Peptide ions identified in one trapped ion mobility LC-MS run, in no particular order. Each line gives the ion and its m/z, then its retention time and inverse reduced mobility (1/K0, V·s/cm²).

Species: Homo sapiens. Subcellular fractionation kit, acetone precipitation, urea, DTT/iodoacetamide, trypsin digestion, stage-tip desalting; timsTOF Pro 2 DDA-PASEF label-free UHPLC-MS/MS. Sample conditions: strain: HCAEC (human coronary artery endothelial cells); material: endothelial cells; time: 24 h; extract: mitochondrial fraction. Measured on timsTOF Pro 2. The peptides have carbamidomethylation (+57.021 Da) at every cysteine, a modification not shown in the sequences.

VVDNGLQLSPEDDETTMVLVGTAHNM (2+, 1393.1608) RT 45.8 min; 1/K0 = 1.346
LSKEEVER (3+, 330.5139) RT 8.4 min; 1/K0 = 0.686
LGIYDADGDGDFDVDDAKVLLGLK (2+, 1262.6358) RT 49.7 min; 1/K0 = 1.304
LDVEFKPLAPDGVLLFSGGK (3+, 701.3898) RT 48.6 min; 1/K0 = 0.855
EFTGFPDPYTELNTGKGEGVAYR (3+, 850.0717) RT 38.7 min; 1/K0 = 0.962
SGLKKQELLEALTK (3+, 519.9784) RT 21.8 min; 1/K0 = 0.812
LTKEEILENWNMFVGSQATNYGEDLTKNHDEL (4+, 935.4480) RT 47.0 min; 1/K0 = 1.105
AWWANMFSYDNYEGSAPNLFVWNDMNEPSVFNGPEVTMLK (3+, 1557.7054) RT 54.1 min; 1/K0 = 1.264
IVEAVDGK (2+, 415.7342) RT 10.3 min; 1/K0 = 0.741
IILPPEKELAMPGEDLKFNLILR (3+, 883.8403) RT 47.9 min; 1/K0 = 1.108
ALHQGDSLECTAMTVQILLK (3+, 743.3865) RT 43.6 min; 1/K0 = 0.997
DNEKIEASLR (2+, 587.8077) RT 12.0 min; 1/K0 = 0.886
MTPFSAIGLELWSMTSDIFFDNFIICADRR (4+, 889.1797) RT 54.6 min; 1/K0 = 1.047
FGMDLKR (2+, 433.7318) RT 14.0 min; 1/K0 = 0.771
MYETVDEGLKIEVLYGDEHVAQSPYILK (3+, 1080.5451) RT 44.1 min; 1/K0 = 1.224
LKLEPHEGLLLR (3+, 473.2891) RT 24.3 min; 1/K0 = 0.796
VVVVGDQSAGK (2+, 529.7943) RT 10.7 min; 1/K0 = 0.834
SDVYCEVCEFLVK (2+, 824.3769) RT 43.6 min; 1/K0 = 1.038
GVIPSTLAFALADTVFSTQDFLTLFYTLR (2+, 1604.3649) RT 54.7 min; 1/K0 = 1.528
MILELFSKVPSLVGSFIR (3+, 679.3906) RT 53.2 min; 1/K0 = 0.957
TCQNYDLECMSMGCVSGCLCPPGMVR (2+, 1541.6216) RT 42.9 min; 1/K0 = 1.409
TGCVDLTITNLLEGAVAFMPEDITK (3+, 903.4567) RT 54.4 min; 1/K0 = 1.116
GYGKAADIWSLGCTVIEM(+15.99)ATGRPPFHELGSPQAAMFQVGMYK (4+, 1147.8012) RT 47.2 min; 1/K0 = 1.117
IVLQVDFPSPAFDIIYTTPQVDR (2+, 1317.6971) RT 52.3 min; 1/K0 = 1.392
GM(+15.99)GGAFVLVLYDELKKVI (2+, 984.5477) RT 53.3 min; 1/K0 = 1.260
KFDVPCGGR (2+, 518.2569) RT 10.7 min; 1/K0 = 0.822
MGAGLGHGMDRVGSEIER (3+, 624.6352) RT 18.7 min; 1/K0 = 0.871
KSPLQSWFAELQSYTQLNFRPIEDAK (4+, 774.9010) RT 51.6 min; 1/K0 = 0.958
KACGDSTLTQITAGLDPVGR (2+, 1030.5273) RT 35.1 min; 1/K0 = 1.176
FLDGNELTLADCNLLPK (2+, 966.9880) RT 46.3 min; 1/K0 = 1.150
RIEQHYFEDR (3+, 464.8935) RT 10.0 min; 1/K0 = 0.741
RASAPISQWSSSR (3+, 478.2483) RT 12.5 min; 1/K0 = 0.747
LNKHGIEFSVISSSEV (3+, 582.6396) RT 30.6 min; 1/K0 = 0.791
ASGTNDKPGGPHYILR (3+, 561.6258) RT 10.9 min; 1/K0 = 0.834
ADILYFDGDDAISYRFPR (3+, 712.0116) RT 43.5 min; 1/K0 = 0.917
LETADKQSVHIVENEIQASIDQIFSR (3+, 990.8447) RT 50.2 min; 1/K0 = 1.056
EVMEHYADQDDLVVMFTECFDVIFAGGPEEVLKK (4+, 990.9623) RT 54.0 min; 1/K0 = 1.129
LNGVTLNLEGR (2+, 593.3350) RT 26.9 min; 1/K0 = 0.879
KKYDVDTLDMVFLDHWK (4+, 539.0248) RT 40.7 min; 1/K0 = 0.832
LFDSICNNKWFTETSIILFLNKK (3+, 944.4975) RT 50.8 min; 1/K0 = 1.169
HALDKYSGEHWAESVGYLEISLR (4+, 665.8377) RT 38.6 min; 1/K0 = 0.903
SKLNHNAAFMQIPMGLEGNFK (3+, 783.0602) RT 37.3 min; 1/K0 = 0.916
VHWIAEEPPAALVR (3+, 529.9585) RT 32.0 min; 1/K0 = 0.790
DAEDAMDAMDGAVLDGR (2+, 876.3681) RT 37.8 min; 1/K0 = 1.059
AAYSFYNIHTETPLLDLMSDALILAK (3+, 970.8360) RT 53.8 min; 1/K0 = 1.071
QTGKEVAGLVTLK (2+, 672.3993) RT 19.8 min; 1/K0 = 0.959
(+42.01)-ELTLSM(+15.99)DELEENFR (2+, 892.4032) RT 49.3 min; 1/K0 = 1.153
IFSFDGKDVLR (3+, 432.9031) RT 31.3 min; 1/K0 = 0.733
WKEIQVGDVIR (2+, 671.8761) RT 27.9 min; 1/K0 = 0.956
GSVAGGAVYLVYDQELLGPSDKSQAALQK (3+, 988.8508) RT 41.8 min; 1/K0 = 1.105
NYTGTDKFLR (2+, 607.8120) RT 14.2 min; 1/K0 = 0.907
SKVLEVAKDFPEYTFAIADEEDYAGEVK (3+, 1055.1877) RT 44.4 min; 1/K0 = 1.034
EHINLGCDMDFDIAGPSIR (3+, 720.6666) RT 40.8 min; 1/K0 = 0.877
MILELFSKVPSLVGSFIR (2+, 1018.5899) RT 53.2 min; 1/K0 = 1.246
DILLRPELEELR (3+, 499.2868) RT 38.1 min; 1/K0 = 0.802
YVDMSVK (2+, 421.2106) RT 12.7 min; 1/K0 = 0.764
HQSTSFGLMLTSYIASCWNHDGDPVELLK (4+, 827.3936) RT 51.3 min; 1/K0 = 1.026
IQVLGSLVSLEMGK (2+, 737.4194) RT 46.0 min; 1/K0 = 1.019
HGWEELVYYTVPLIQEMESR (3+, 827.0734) RT 52.4 min; 1/K0 = 1.062
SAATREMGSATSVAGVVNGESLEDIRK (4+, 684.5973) RT 44.4 min; 1/K0 = 0.934
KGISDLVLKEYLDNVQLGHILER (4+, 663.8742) RT 47.0 min; 1/K0 = 0.927
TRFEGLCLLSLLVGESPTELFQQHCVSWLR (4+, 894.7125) RT 53.2 min; 1/K0 = 1.079
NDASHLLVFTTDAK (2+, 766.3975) RT 28.6 min; 1/K0 = 1.017
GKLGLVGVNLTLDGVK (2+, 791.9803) RT 38.5 min; 1/K0 = 1.079
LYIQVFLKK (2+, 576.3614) RT 31.9 min; 1/K0 = 0.919
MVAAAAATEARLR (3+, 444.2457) RT 10.0 min; 1/K0 = 0.772